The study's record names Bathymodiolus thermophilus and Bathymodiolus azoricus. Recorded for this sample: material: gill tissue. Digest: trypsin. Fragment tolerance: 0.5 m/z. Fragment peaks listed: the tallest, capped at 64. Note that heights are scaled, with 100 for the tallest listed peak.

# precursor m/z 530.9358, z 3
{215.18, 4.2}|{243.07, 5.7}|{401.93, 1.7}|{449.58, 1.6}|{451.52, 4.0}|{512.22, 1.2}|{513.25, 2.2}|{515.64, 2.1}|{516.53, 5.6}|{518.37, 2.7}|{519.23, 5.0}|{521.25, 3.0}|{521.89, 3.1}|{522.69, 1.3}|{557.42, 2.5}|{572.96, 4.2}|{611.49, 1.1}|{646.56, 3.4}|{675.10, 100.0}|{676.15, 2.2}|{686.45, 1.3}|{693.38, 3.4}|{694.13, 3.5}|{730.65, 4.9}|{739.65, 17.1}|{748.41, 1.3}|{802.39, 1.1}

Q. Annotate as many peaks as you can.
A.
* 675.10 = y11++
* 739.65 = y12++
* 243.07 = b2+
* 215.18 = a2+
* 572.96 = y9++
* 646.56 = y10++
* 513.25 = b9++
* 515.64 = y8++
* 802.39 = y6+

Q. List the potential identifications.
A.
1. IEGFNEVHVDYIR (0.99)

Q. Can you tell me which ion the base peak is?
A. Ion y11++ is the peak at m/z 675.10: the last 11 residues (GFNEVHVDYIR), charge 2+.

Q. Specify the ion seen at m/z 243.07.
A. Ion b2+ is the peak at m/z 243.07: the first 2 residues (IE), charge 1+.

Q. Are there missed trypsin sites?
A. No, none.